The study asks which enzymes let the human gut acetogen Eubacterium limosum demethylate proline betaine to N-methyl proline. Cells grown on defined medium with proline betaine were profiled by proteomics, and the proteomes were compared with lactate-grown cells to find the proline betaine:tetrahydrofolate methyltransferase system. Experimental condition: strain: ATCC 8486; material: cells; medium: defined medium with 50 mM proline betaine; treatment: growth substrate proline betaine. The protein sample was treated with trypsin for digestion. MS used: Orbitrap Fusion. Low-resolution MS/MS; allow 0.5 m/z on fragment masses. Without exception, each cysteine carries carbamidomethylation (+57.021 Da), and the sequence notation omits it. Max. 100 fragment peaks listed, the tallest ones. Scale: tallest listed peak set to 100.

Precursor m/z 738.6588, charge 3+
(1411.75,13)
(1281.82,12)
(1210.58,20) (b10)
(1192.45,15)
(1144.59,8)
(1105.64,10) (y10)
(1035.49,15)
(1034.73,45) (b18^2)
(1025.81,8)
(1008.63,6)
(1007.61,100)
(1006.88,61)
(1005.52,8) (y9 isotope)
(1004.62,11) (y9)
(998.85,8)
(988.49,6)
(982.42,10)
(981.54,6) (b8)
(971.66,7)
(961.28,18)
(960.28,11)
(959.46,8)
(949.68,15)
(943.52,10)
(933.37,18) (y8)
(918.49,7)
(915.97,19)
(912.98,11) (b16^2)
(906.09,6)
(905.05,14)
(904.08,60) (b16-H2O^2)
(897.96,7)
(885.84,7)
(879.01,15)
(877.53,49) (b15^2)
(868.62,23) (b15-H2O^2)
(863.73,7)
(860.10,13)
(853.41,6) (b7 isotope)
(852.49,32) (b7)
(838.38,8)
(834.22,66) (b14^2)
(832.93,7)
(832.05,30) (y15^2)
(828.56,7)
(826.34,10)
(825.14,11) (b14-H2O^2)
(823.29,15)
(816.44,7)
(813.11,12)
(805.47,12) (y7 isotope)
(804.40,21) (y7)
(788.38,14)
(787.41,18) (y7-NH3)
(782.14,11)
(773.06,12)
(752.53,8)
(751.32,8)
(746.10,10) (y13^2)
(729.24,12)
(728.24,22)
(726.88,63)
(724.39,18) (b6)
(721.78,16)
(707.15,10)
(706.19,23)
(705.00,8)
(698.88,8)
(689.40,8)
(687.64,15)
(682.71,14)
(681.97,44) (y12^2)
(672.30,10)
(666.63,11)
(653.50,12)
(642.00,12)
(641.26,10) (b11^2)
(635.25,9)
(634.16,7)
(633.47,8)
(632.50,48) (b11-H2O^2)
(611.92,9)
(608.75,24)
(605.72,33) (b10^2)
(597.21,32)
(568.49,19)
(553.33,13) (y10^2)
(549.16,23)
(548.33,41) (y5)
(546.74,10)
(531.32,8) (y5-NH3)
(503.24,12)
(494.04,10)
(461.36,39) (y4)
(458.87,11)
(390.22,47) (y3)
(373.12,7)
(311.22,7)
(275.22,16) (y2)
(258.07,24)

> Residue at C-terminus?
It is lysine (K).

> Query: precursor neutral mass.
Taking the proton mass 1.00728 off the m/z and then multiplying by 3 gives 2212.955 Da.

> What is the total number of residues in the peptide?
It has 19 residues.

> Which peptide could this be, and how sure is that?
1. MYEQTAQEQTAEQQSADQK, probability 99%

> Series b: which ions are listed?
b6, b7, b8, b10, b11, b14, b15, b16 and b18.

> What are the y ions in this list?
y2, y3, y4, y5, y7, y8, y9, y10, y12, y13 and y15.

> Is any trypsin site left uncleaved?
No site was missed.

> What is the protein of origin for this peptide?
Chaperone protein DnaK (dnaK, A0AAC9QTZ0), residues 575 to 593.